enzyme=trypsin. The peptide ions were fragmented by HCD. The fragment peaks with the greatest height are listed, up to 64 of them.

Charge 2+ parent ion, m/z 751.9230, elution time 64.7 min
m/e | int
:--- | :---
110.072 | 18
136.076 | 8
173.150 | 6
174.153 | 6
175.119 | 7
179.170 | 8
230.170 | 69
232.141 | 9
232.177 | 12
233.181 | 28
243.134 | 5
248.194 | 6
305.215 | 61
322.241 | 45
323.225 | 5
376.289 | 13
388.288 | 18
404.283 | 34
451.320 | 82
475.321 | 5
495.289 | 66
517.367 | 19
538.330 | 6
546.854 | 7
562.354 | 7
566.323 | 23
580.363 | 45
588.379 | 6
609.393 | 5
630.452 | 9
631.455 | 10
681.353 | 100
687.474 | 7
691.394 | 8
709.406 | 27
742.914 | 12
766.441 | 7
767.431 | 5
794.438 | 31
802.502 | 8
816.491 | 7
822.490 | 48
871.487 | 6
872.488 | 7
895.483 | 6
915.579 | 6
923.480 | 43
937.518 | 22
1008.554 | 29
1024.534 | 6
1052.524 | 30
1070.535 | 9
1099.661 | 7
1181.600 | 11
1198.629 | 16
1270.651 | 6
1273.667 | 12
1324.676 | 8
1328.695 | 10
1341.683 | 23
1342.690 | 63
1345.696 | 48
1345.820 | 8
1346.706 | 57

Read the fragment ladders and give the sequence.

A neutral mass of 1501.831 Da follows from the precursor at m/z 751.9230 with charge 2+.

y series from the C-terminal end, starting value H2O + H+ (19.018):
y1 451.320: +432.302 = K(+304.21)
y2 580.363: +129.043 = E
y3 709.406: +129.043 = E
y4 822.490: +113.084 = L/I
y5 937.518: +115.028 = D
y6 1008.554: +71.036 = A
From the last y ion to the intact peptide (MH+): 494.28 = W(+3.99) with the terminal +304.21

For the b series, read from the N-terminus and start from a proton (1.007):
b1 495.289: +494.282 = W(+3.99) with the terminal +304.21
b2 566.323: +71.034 = A
b3 681.353: +115.030 = D
b4 794.438: +113.085 = L/I
b5 923.480: +129.042 = E
b6 1052.524: +129.044 = E
Subtracting water and the last b ion from MH+: 432.30 = K(+304.21)

(+304.21)-W(+3.99)ADLEEK(+304.21), calculated mass 1501.827 Da, is the peptide that was matched. These steps cannot tell L from I.

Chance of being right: 0.90
Fragment annotation: int. LE = 243.13; whole tag = 305.22; y1 = 451.32; b1 = 495.29; a2 = 538.33; y2-18 = 562.35; b2 = 566.32; y2 = 580.36; b3 = 681.35; y3-18 = 691.39; y3 = 709.41; precursor-18^2 = 742.91; a4 = 766.44; b4 = 794.44; y4 = 822.49; a5 = 895.48; b5 = 923.48; y5 = 937.52; y6 = 1008.55; a6 = 1024.53; b6 = 1052.52